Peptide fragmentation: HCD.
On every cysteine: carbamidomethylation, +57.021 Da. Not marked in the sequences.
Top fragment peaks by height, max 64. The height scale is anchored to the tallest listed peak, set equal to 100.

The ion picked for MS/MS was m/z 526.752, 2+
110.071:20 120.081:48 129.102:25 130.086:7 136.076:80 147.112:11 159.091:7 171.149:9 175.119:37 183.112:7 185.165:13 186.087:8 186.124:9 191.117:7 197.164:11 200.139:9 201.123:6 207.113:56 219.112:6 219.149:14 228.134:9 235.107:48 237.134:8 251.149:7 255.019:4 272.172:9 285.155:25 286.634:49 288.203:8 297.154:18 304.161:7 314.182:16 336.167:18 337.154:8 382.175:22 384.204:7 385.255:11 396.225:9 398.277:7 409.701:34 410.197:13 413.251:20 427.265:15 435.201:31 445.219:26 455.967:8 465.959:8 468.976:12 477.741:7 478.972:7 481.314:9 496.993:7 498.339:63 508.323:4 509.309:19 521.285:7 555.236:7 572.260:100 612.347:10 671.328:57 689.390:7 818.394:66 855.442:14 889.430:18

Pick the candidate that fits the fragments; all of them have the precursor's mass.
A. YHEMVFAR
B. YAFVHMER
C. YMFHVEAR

The answer is B, YAFVHMER. Series b and y, matched ions: 3 for A, 13 for B and 3 for C.

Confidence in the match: high, 99%
Fragment assignments:
- immonium H, 110.071
- immonium F, 120.081
- immonium Y, 136.076
- y1, 175.119
- int. AF-CO, 191.117
- a2, 207.113
- int. AF, 219.112
- b2, 235.107
- int. VH, 237.134
- y4^2, 286.634
- y2, 304.161
- y5^2, 336.167
- b3, 382.175
- int. FVH, 384.204
- y6^2, 409.701
- y3, 435.201
- y7^2, 445.219
- y4-NH3, 555.236
- y4, 572.260
- y5, 671.328
- y6, 818.394
- y7, 889.430